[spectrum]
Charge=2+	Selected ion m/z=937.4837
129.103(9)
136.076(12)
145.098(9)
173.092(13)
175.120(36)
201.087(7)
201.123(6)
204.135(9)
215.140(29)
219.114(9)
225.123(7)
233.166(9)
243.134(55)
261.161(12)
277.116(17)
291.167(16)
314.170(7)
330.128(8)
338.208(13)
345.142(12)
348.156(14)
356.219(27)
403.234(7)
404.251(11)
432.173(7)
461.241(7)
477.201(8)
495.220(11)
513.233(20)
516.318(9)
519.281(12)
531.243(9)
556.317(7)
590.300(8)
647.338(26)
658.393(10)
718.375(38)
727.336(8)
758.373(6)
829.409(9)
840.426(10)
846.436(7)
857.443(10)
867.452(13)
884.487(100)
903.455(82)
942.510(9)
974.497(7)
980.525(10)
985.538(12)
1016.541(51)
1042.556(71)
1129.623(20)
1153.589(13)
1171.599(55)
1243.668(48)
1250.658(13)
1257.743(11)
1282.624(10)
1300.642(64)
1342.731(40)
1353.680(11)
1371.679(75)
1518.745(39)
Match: ELLFAEEGTPEAALLDR
ID confidence: secure, 99%
Molecular formula: C83H132N20O29
Error: +3.2 ppm
Matched intensity: 56%
Bond coverage: 12 of 16
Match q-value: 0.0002
Protein: Erythronolide synthase, modules 1 and 2 (eryA4, A0ABY3YT70)
Protein positions: 602-618
Order taken from the database: E1-L2, P10-E11, L15-D16
Ion assignments: y1 +R = 175.120 | y3 +LD = 403.234 | y4 +L = 516.318 | y6 +AA = 658.393 | y8 +PE = 884.487 | y9 +T = 985.538 | y10 +G = 1042.556 | y11 +E = 1171.599 | y12 +E = 1300.642 | y13 +A = 1371.679 | y14 +F = 1518.745 | b2 +EL = 243.134 | b3 +L = 356.219 | y8-NH3 = 867.452 | y11-H2O = 1153.589 | y12-H2O = 1282.624 | y13-H2O = 1353.680 | b2-H2O = 225.123 | b3-H2O = 338.208 | b5-H2O = 556.317 | a2 = 215.140 | int. AE-CO = 173.092 | int. AE = 201.087 | int. FA = 219.114 | int. LF-CO = 233.166 | int. LF = 261.161 | int. AEE = 330.128 | int. FAE = 348.156 | int. LFAE = 461.241 | int. FAEE = 477.201

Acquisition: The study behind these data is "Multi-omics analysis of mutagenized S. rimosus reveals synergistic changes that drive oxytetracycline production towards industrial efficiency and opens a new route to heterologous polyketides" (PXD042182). The sample was sourced from Streptomyces rimosus subsp. rimosus. Experimental condition: material: cells. The sample was digested using trypsin. Tandem mass spectra were obtained on Q Exactive HF. Fragment peaks have been charge-reduced to 1+ wherever their charge could be determined.